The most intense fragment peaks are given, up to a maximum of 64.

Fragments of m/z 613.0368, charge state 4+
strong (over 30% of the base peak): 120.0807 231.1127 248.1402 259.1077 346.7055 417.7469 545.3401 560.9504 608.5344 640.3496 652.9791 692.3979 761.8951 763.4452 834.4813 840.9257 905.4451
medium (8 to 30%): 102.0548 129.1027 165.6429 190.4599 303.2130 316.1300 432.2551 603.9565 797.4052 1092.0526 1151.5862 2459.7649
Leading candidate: QFGGCFESADQKEGMAAFLEKR (prob. 99%)
Formula: C106H161N29O34S2
Share of listed intensity explained: 84%
Bonds covered: 13 of 21
Protein match: short-chain-enoyl-CoA hydratase (CPZ25_015200, A0A4P9CAJ7)
Observed mass: 2448.118 Da
Residues the ladder does not order: Q1-C5, D10-Q11, E13-M15, K21-R22
Fragment assignments:
y2 303.2130
y3 432.2551
y4 545.3401
y5 692.3979
y5(2+) 346.7055
y6 763.4452
y7 834.4813
y7(2+) 417.7469
y10 1151.5862
y11(2+) 640.3496
y13(2+) 761.8951
y14(2+) 797.4052
y15(2+) 840.9257
y15(3+) 560.9504
y16(2+) 905.4451
y16(3+) 603.9565
y17(3+) 652.9791
b2-NH3 259.1077
b3-NH3 316.1300
a2 248.1402
prec-H2O(4+) 608.5344
imm(E) 102.0548
imm(F) 120.0807

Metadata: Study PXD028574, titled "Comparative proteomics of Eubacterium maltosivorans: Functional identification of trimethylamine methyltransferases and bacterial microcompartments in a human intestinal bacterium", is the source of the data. Biological source: Eubacterium maltosivorans. Conditions of this sample: material: cells; medium: basal medium with 2.5 g/L peptone and 2.5 g/L yeast extract; treatment: betaine; dose: 20 mM; time: late exponential phase. Digestion of the proteins employed trypsin. Instrument: Orbitrap Exploris 480; fragmentation: HCD.